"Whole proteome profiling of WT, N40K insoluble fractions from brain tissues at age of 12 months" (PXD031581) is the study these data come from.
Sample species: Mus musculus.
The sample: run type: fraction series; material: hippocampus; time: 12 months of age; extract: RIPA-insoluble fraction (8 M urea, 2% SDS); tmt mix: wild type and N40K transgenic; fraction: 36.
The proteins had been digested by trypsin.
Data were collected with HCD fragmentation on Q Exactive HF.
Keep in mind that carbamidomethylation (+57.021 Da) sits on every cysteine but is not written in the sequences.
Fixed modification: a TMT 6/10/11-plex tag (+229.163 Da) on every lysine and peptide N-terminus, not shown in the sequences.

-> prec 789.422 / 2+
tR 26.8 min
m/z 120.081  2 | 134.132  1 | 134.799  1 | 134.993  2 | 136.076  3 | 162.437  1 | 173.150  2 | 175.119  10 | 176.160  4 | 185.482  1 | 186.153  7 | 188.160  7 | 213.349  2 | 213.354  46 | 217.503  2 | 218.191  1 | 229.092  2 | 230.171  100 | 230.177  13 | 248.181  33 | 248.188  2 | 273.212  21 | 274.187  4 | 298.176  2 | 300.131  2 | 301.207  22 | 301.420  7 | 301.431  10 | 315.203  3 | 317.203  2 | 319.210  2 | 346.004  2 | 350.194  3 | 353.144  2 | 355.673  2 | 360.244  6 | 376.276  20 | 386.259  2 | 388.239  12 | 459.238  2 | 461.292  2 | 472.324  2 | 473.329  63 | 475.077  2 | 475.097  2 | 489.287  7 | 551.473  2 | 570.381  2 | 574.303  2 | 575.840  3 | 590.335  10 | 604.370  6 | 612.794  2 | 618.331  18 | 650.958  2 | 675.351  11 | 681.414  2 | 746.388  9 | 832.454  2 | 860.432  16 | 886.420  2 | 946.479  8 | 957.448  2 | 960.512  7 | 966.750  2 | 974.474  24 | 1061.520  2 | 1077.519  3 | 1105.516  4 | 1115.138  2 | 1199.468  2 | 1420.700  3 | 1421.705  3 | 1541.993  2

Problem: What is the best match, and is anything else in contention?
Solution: ASTEGANNMPK
Match confidence: secure

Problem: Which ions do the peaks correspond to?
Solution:
m/z 229.092: int NN
m/z 230.171: cleaved tag
m/z 273.212: a1
m/z 300.131: int ANN
m/z 301.207: b1
m/z 360.244: a2
m/z 376.276: y1
m/z 388.239: b2
m/z 461.292: a3
m/z 473.329: y2
m/z 489.287: b3
m/z 590.335: a4
m/z 604.370: y3
m/z 618.331: b4
m/z 675.351: b5
m/z 746.388: b6
m/z 832.454: y5
m/z 860.432: b7
m/z 946.479: a8
m/z 957.448: b8-17
m/z 960.512: y7
m/z 974.474: b8
m/z 1077.519: a9
m/z 1105.516: b9

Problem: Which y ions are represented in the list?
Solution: y1, y2, y3, y5 and y7.

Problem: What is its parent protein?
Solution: Excitatory amino acid transporter 2 (Slc1a2, P43006), residues 2 to 12.

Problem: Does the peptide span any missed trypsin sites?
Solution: It has none.